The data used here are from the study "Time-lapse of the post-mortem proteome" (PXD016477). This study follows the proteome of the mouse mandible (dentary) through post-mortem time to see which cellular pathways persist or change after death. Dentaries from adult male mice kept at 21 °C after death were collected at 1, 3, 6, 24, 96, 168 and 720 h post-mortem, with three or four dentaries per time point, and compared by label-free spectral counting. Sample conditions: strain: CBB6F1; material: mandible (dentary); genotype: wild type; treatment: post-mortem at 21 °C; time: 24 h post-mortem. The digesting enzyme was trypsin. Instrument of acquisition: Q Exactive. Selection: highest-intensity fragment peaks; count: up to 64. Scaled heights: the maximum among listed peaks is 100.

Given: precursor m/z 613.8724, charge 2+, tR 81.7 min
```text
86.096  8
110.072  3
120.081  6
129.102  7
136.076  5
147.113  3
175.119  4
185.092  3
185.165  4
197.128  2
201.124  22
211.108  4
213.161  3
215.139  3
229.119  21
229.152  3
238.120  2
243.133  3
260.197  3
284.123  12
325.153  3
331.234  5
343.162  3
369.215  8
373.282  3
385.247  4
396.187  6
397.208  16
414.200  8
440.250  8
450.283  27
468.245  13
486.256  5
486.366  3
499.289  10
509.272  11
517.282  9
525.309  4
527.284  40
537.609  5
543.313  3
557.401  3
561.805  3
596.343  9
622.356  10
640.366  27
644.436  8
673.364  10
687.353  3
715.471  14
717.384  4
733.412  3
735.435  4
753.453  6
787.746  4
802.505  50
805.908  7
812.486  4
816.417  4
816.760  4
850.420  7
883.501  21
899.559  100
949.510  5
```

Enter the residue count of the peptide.
Length: 12 residues.

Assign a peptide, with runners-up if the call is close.
EVVPSASALIIK
Estimated confidence: 0.99

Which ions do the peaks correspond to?
147.113 (y1); 260.197 (y2); 373.282 (y3); 486.366 (y4); 557.401 (y5); 644.436 (y6); 715.471 (y7); 802.505 (y8); 899.559 (y9); 450.283 (y9^2); 229.119 (b2); 129.102 (y1-H2O); 211.108 (b2-H2O); 201.124 (a2); 185.092 (internal-PS); 197.128 (internal-VP); 343.162 (internal-PSAS); 385.247 (internal-SALI); 414.200 (internal-PSASA); 527.284 (internal-PSASAL); 86.096 (Imm-L/I)

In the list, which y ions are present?
y1, y2, y3, y4, y5, y6, y7, y8 and y9.

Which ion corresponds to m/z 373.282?
It is y3 at m/z 373.282: the last 3 residues (IIK), charge 1+.

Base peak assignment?
The ion at m/z 899.559 is y9, corresponding to the last 9 residues (PSASALIIK), charge 1+.